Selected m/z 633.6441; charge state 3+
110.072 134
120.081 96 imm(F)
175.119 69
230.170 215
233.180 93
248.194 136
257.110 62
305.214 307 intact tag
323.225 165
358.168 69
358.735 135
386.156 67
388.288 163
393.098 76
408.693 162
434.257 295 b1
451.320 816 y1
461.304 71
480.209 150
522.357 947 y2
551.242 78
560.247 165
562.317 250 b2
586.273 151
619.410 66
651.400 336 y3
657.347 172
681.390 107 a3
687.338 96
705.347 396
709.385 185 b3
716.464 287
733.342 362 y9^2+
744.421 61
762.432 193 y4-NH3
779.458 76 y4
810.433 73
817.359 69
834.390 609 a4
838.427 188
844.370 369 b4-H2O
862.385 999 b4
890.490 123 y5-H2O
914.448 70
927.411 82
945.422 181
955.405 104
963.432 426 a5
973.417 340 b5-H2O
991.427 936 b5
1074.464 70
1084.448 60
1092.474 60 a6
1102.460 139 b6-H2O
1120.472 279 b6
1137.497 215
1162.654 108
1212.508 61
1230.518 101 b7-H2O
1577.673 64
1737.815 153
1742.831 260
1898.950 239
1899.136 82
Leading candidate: [TMTpro]-EQFEEEQEAK[TMTpro] with an aluminium ion in place of three protons (+23.958 Da) (unlocalised)
Estimated probability: 90%
Also possible: nothing close
Measured neutral mass: 1897.910 Da

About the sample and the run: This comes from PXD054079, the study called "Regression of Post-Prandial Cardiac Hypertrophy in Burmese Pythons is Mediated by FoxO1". The sample under study is from Python bivittatus. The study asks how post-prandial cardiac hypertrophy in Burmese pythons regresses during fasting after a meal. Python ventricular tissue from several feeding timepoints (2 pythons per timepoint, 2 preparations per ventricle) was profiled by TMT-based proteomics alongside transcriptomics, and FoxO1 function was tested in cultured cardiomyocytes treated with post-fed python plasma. Conditions of this sample: material: heart ventricle tissue; mixed: pooled feeding timepoints (TMT multiplex). Peptides were generated by digestion with trypsin. Mass spectrometer: Q Exactive HF-X. Charge deconvolution was applied to those fragments whose charge was readable.